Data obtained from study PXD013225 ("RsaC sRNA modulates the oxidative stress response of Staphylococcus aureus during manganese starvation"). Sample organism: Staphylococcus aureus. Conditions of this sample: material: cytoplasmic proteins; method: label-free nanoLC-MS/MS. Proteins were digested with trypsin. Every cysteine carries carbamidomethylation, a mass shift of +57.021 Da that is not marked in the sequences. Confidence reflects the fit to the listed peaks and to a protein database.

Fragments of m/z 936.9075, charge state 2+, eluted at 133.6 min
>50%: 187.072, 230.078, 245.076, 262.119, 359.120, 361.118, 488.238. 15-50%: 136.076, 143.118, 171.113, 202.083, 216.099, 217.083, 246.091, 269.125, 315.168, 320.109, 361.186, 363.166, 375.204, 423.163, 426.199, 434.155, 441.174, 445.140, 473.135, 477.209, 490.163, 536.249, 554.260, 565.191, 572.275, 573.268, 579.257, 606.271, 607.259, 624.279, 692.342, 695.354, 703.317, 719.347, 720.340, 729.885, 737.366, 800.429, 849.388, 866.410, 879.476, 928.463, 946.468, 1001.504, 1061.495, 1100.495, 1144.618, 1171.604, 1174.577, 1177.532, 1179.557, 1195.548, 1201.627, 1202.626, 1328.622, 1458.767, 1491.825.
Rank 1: FNTNFLEQNSIMNDEG (very strong)
Modified residues: none
Calculated monoisotopic mass: 1871.7996 Da
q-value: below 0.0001
Observed mass: 1871.800 Da
Identified fragments: b2 = 262.119, internal-MND = 361.118, y2-H2O = 187.072, internal-NDE = 359.120, y5 = 565.191, b5 = 624.279, b6-NH3 = 720.340, b3 = 363.166, internal-MNDE = 490.163, y4 = 434.155, b4 = 477.209, b5-NH3 = 607.259, y3 = 320.109, b6-H2O = 719.347, internal-NSI = 315.168, b10-H2O = 1177.532, b7-NH3 = 849.388, internal-NFL = 375.204, b5-H2O = 606.271, b6 = 737.366, b10 = 1195.548, b7 = 866.410